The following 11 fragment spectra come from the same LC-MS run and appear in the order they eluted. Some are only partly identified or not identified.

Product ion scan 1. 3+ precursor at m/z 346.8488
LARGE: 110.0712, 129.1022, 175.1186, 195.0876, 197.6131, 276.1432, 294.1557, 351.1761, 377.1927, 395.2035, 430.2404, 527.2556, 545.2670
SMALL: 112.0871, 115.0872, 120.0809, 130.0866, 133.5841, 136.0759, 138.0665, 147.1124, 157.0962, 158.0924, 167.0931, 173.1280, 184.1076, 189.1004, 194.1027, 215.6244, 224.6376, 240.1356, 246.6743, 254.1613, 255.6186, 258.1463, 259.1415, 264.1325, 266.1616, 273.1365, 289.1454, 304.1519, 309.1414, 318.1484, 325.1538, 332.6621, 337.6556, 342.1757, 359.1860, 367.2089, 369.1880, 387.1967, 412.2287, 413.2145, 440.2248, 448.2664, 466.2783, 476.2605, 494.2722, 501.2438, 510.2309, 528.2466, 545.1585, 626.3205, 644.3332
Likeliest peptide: HGVTVDAT[Dehydrated]TR [favoured, 75%]; HGVTVDATT[Dehydrated]R [outside chance, 15%]
Labelled peaks (first sequence):
- imm H, 110.07
- imm R-NH3, 112.09
- internal GV-CO, 129.10
- internal GV, 157.10
- y1-NH3, 158.09
- a2, 167.09
- y1, 175.12
- b4-H2O^2, 189.10
- b2, 195.09
- y4^2, 215.62
- internal GVT-H2O, 240.14
- internal GVT, 258.15
- y2-NH3, 259.14
- y5-H2O^2, 264.13
- a3, 266.16
- y5^2, 273.14
- b3-H2O, 276.14
- b3, 294.16
- y3-NH3, 342.18
- a4, 367.21
- b4-H2O, 377.19
- b4, 395.20
- y4-H2O, 412.23
- y4-NH3, 413.21
- y4, 430.24
- a5, 466.28
- b5-H2O, 476.26
- b5, 494.27
- y5-H2O, 527.26
- y5, 545.27
- y6-H2O, 626.32
- y6, 644.33

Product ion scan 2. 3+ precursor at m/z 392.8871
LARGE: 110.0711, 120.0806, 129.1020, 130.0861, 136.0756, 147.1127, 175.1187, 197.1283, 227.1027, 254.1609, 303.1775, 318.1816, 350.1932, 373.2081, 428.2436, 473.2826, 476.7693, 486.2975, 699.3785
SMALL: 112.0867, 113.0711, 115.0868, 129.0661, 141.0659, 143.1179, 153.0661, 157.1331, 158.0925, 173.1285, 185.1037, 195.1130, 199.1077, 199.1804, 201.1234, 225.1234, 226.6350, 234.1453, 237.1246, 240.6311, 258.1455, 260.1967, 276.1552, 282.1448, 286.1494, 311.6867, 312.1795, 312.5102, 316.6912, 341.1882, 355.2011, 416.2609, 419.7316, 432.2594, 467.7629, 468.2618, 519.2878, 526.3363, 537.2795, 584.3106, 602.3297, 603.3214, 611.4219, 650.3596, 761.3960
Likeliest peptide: [Glu->pyro-Glu]-ELPRPEGLQR [favoured, 70%]; other [outside chance, 30%]
Labelled peaks:
- imm R-NH3, 112.09
- y1-NH3, 158.09
- y1, 175.12
- a2, 197.13
- internal PE-CO, 199.11
- b2, 225.12
- internal PE, 227.10
- internal PR, 254.16
- y2-NH3, 286.15
- y2, 303.18
- y8^3, 318.18
- y6-H2O^2, 341.19
- y6^2, 350.19
- y3, 416.26
- y7-NH3^2, 419.73
- y7^2, 428.24
- y8-H2O^2, 467.76
- y8-NH3^2, 468.26
- y4, 473.28
- y8^2, 476.77
- internal PRPEG, 537.28
- y5-H2O, 584.31
- y5, 602.33
- internal PRPEGL, 650.36
- y6, 699.38
- b7, 761.40

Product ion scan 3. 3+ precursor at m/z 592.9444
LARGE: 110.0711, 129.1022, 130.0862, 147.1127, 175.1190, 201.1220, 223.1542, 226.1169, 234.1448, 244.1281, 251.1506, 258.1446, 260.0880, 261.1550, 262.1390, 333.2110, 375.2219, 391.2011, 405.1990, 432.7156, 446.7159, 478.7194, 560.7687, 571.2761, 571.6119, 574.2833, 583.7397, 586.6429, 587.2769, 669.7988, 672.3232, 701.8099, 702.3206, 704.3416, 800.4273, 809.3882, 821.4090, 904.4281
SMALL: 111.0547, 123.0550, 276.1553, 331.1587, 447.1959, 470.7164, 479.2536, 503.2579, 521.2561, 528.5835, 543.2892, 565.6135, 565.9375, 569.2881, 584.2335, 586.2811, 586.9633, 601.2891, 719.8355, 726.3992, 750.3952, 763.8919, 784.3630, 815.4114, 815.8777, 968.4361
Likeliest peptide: RKEEEHM[Oxidation]IDW[Dioxidation]VEK [probable, 85%]; other [outside chance, 15%]
Mass error: -2.0 ppm; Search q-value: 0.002
Labelled peaks:
- imm H, 110.07
- y1-H2O, 129.10
- y1-NH3, 130.09
- y1, 147.11
- y2-H2O, 258.14
- y2, 276.16
- y3, 375.22
- b6^2, 405.20
- b7^2, 478.72
- b4, 543.29
- precursor-CH4SO^3, 571.61
- precursor-NH3^3, 587.28
- b5, 672.32
- b10^2, 701.81
- b6, 809.39
- b12^2, 815.88
- y6, 821.41
- y7, 968.44

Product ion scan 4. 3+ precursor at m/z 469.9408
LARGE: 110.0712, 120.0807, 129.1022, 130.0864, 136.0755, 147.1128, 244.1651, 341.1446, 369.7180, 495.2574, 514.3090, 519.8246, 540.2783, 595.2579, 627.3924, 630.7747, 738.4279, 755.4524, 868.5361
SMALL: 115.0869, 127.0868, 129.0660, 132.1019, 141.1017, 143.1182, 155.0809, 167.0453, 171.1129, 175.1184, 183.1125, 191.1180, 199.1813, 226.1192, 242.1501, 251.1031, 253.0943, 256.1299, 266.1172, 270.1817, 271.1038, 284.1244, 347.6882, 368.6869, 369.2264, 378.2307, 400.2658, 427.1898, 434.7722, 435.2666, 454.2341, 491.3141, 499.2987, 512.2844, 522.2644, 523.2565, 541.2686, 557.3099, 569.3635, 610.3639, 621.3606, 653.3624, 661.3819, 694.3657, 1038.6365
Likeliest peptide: NS[Dehydrated]SVGLIQLNRPK [favoured, 70%]; NSS[Dehydrated]VGLIQLNRPK [outside chance, 15%]
Labelled peaks (first sequence):
- y1-H2O, 129.10
- y1-NH3, 130.09
- internal GL-CO, 143.12
- y1, 147.11
- b2-NH3, 167.05
- internal GL, 171.11
- internal IQ, 242.15
- y2, 244.17
- b3-H2O, 253.09
- internal S[Dehydrated]SV, 256.13
- internal VGL, 270.18
- b3, 271.10
- y6-NH3^2, 369.72
- y6^2, 378.23
- y3, 400.27
- b5, 427.19
- y7^2, 434.77
- y8^2, 491.31
- a6, 512.28
- y4, 514.31
- y9^2, 519.82
- b6-H2O, 522.26
- b6-NH3, 523.26
- b6, 540.28
- y10^2, 569.36
- y5-NH3, 610.36
- y5, 627.39
- b7, 653.36
- y6-NH3, 738.43
- y6, 755.45
- y7, 868.54
- y9, 1038.64

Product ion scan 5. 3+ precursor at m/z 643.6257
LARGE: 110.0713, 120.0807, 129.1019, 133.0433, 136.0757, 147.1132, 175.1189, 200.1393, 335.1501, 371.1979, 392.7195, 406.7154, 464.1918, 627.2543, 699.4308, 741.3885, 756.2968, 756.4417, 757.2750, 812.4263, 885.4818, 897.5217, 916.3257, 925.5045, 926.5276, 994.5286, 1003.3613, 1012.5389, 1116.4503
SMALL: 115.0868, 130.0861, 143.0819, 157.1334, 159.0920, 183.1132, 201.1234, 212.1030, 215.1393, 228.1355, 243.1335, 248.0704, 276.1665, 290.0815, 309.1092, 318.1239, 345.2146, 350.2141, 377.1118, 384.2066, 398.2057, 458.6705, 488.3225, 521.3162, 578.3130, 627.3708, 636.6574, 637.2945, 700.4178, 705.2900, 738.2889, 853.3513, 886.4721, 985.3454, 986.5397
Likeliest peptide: LERINDALSC[Carbamidomethyl]EYEC[Carbamidomethyl]R with an M+1 precursor [secure, 99%]
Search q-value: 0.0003
Labelled peaks:
- imm C(cam), 133.04
- imm Y, 136.08
- y1, 175.12
- internal LS-H2O, 183.11
- internal IN-CO, 200.14
- internal LS, 201.12
- a2, 215.14
- internal IN, 228.14
- b2, 243.13
- internal SC[Carbamidomethyl], 248.07
- internal C[Carbamidomethyl]E, 290.08
- y2-NH3, 318.12
- y2, 335.15
- b6^2, 371.20
- internal SC[Carbamidomethyl]E, 377.11
- b7-NH3^2, 398.21
- b7^2, 406.72
- y6^2, 458.67
- y3, 464.19
- y4, 627.25
- precursor-H2O^3, 637.29
- y5-H2O, 738.29
- b6, 741.39
- y5, 756.30
- b7, 812.43
- y6, 916.33
- b8, 925.50
- y7-H2O, 985.35
- b9-H2O, 994.53
- y7, 1003.36
- b9, 1012.54
- y8, 1116.45

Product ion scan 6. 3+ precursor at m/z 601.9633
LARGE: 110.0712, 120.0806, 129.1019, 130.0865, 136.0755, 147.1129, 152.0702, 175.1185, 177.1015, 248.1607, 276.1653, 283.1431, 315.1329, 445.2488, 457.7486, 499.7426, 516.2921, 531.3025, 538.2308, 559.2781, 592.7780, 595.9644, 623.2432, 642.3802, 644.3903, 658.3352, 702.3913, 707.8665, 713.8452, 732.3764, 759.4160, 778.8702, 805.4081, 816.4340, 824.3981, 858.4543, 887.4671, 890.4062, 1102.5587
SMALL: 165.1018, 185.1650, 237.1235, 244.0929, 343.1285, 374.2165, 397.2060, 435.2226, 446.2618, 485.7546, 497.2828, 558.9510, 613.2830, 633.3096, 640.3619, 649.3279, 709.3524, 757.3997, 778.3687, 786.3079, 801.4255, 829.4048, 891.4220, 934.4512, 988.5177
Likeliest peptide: RSFQNVHEWLEETK with an M+1 precursor [secure, 99%]
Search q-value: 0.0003
Labelled peaks:
- imm H, 110.07
- imm F, 120.08
- y1-H2O, 129.10
- y1-NH3, 130.09
- y1, 147.11
- y2, 248.16
- b7^2, 435.22
- b8^2, 499.74
- b9^2, 592.78
- b5, 633.31
- b10^2, 649.33
- b11^2, 713.85
- b6, 732.38
- b12^2, 778.37
- b12^2 M+1, 778.87
- y6, 805.41
- y7, 934.45

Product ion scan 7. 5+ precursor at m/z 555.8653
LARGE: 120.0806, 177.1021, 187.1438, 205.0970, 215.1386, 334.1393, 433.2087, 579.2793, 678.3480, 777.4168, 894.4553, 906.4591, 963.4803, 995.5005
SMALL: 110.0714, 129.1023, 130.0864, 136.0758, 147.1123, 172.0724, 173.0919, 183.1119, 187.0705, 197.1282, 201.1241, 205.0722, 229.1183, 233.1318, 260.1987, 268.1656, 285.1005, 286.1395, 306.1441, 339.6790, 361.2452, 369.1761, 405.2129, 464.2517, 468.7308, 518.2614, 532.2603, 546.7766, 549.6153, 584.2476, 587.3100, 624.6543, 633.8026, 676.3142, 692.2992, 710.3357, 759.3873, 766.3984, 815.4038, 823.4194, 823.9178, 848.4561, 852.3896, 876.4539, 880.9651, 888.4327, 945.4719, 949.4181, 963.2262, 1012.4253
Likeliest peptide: HM[Oxidation]ALDMGNEIDTQNRQIDRIMEK with an M+1 precursor [uncertain, 60%]; H[Oxidation]MALDMGNEIDTQNRQIDRIMEK with an M+1 precursor [outside chance, 5%]; other [outside chance, 35%]
Labelled peaks (first sequence):
- imm H, 110.07
- y1-H2O, 129.10
- y1-NH3, 130.09
- y1, 147.11
- b2, 285.10
- y13^3, 549.62
- b5, 584.25
- y14^3, 587.31
- y12^2, 766.40
- y13-NH3^2, 815.40
- y13^2, 823.92

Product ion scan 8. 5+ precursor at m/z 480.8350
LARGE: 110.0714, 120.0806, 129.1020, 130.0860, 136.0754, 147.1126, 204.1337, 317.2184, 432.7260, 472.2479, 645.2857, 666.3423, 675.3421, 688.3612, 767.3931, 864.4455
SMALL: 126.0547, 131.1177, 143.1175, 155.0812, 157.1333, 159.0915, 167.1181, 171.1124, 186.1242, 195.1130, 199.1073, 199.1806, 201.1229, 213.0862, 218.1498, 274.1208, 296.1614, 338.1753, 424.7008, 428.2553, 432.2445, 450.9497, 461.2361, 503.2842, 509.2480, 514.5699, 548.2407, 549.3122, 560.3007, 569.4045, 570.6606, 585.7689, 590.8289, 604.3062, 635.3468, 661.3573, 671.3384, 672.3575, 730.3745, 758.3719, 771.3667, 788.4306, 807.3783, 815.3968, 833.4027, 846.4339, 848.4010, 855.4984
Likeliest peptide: QASAAENHIHE[Dehydrated]LEEALAGERDK [outside chance, 20%]; QAS[Dehydrated]AAENHIHELEEALAGERDK [outside chance, 5%]; other [favoured, 75%]
Labelled peaks (first sequence):
- imm H, 110.07
- y1-H2O, 129.10
- y1-NH3, 130.09
- y1, 147.11
- y6^2, 338.18
- b14^3, 514.57
- b11^2, 585.77
- y5, 604.31
- y12^2, 671.34
- y6, 675.34
- y7, 788.43

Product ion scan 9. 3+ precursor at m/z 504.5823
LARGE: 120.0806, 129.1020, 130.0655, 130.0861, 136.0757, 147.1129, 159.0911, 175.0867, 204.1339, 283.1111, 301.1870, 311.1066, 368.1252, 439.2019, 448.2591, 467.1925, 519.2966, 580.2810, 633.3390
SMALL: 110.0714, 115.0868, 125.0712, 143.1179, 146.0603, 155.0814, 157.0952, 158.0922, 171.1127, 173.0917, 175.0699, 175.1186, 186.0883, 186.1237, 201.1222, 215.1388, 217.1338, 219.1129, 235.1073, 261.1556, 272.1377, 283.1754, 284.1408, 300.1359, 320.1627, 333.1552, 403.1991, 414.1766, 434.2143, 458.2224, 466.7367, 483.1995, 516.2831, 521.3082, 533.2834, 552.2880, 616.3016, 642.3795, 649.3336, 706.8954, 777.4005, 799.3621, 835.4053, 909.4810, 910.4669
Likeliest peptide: M[Oxidation]YGVLPW[Oxidation]NAFPGK [favoured, 70%]; other [outside chance, 30%]
Labelled peaks:
- imm F, 120.08
- y1-H2O, 129.10
- y1-NH3, 130.09
- imm Y, 136.08
- y1, 147.11
- internal PG, 155.08
- internal NA-CO, 158.09
- imm W, 159.09
- internal NA, 186.09
- y2-H2O, 186.12
- y2, 204.13
- internal AF, 219.11
- internal PW[Oxidation]-CO, 272.14
- a2, 283.11
- y3-H2O, 283.18
- internal PW[Oxidation], 300.14
- y3, 301.19
- b2, 311.11
- internal YGV, 320.16
- internal NAF, 333.16
- b3, 368.13
- b4-CH4SO, 403.20
- internal PW[Oxidation]N, 414.18
- a4, 439.20
- y4, 448.26
- y8-NH3^2, 458.22
- y8^2, 466.74
- b4, 467.19
- b5-CH4SO, 516.28
- y5, 519.30
- a5, 552.29
- b5, 580.28
- y6-NH3, 616.30
- y6, 633.34
- y7, 835.41

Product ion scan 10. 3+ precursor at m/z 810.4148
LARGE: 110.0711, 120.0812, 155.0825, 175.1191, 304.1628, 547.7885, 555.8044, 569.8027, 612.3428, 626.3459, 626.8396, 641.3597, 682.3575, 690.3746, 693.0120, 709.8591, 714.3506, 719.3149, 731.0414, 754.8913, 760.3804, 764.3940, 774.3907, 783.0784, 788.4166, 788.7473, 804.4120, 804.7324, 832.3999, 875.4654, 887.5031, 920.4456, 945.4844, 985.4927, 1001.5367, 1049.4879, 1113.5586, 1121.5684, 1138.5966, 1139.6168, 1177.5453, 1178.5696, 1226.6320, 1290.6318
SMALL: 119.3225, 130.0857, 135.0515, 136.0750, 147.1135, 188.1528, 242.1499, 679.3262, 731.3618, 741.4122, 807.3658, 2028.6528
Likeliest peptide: RLLEEFVNHIQELQIM[Oxidation]DER with an M+1 precursor [secure, 99%]
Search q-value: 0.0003
Labelled peaks:
- imm H, 110.07
- imm F, 120.08
- y1, 175.12
- internal IQ, 242.15
- y2, 304.16
- b9^2, 569.80
- b10^2, 626.35
- b5, 641.36
- b11^2, 690.37
- y11^2, 714.35
- b12^2, 754.89
- b6, 788.42
- precursor-CH4SO^3, 788.75
- precursor-NH3^3, 804.41
- y6, 807.37
- b14^2, 875.47
- b7, 887.50
- y7, 920.45
- y8-CH4SO, 985.49
- b8, 1001.54
- y8, 1049.49
- b9-NH3, 1121.57
- b9, 1138.60
- y9, 1177.55
- y10-CH4SO, 1226.63
- y10, 1290.63

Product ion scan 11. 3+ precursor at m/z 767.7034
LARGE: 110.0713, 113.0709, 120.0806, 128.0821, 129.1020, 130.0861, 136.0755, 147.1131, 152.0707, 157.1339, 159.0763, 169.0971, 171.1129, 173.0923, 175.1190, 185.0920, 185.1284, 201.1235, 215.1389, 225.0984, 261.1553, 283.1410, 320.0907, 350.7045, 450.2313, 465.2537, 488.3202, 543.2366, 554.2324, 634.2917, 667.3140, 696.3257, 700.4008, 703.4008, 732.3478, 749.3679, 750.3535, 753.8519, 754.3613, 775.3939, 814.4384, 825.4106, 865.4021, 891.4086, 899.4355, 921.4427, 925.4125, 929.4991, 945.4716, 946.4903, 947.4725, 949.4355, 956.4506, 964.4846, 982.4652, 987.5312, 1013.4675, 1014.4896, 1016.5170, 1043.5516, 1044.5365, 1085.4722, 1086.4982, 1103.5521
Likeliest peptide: SHSNQLVTDCISAMNPDTVLR [secure, 99%]
Mass error: -0.2 ppm; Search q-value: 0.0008
Labelled peaks:
- imm H, 110.07
- internal SA, 159.08
- y1, 175.12
- internal VT, 201.12
- b2, 225.10
- internal TDC, 320.09
- y6^2, 350.70
- y4, 488.32
- b10^2, 543.24
- b5, 554.23
- b12-H2O^2, 634.29
- b6, 667.31
- y6, 700.40
- b7-NH3, 749.37
- y7, 814.44
- y8, 945.47
- b9, 982.47
- y9, 1016.52
- b10, 1085.47
- y10, 1103.55

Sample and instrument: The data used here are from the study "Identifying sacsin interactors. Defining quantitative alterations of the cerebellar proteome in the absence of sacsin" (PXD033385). Species listed for the study: Homo sapiens and Mus musculus. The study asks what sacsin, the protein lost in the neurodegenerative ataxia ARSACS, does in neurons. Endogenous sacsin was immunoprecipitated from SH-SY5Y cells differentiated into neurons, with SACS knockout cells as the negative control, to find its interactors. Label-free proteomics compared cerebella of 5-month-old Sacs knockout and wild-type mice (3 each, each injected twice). Sample details: strain: C57BL/6; material: cerebellum; genotype: wild type; extract: whole tissue lysate (8 M urea); method: Orbitrap Exploris 480. For digestion, trypsin was used. Peptides were fragmented with HCD.